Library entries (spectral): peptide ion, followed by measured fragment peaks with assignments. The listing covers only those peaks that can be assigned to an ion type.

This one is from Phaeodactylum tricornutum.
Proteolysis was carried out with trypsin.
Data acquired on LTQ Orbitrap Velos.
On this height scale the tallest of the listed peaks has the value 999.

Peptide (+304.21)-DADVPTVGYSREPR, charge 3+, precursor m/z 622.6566
(136.075, 67) [imm(Y)]
(157.097, 80) [int VG]
(175.119, 206) [y1]
(272.172, 999) [y2]
(305.209, 83) [tag ion]
(420.236, 293) [b1]
(491.275, 44) [b2]
(572.792, 68) [y10-NH3^2]
(581.305, 214) [y10^2]
(606.301, 572) [b3]
(616.657, 80) [prec-H2O^3]
(630.837, 560) [y11^2]
(705.370, 264) [b4]
(723.870, 270) [y13^2]
(733.380, 83) [b11^2]
(797.902, 395) [b12^2]
(847.406, 153) [y7-NH3]
(864.425, 61) [y7]
(903.469, 52) [b6]
(946.463, 62) [y8-NH3]
(1047.516, 50) [y9-NH3]
(1144.577, 81) [y10-NH3]
(1161.598, 74) [y10]
Confidence: very high

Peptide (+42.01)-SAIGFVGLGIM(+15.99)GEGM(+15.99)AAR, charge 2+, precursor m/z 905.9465
(143.118, 33) [int IG-CO]
(158.092, 23) [y1-NH3]
(171.112, 56) [int IG]
(175.119, 215) [y1]
(177.102, 45) [int GF-CO]
(183.076, 276) [b2-H2O]
(201.087, 90) [b2]
(205.097, 53) [int GF]
(219.149, 34) [int FV-CO]
(228.134, 23) [int GLG]
(242.150, 81) [int AIG]
(246.156, 87) [y2]
(247.144, 27) [int FV]
(286.176, 289) [a3]
(296.161, 26) [b3-H2O]
(300.169, 22) [y3-NH3]
(304.165, 47) [int GFV]
(314.171, 631) [b3]
(317.193, 81) [y3]
(318.180, 28) [int IGF]
(353.180, 53) [b4-H2O]
(371.193, 999) [b4]
(457.252, 122) [y5-CH4SO]
(518.260, 118) [b5]
(521.250, 47) [y5]
(617.326, 23) [b6]
(643.318, 147) [y7-CH4SO]
(707.311, 57) [y7]
(790.353, 82) [y8-CH4SO]
(960.457, 133) [y10-CH4SO]
(1024.447, 25) [y10]
(1073.537, 21) [y11-CH4SO]
(1130.560, 161) [y12-CH4SO]
Confidence: very high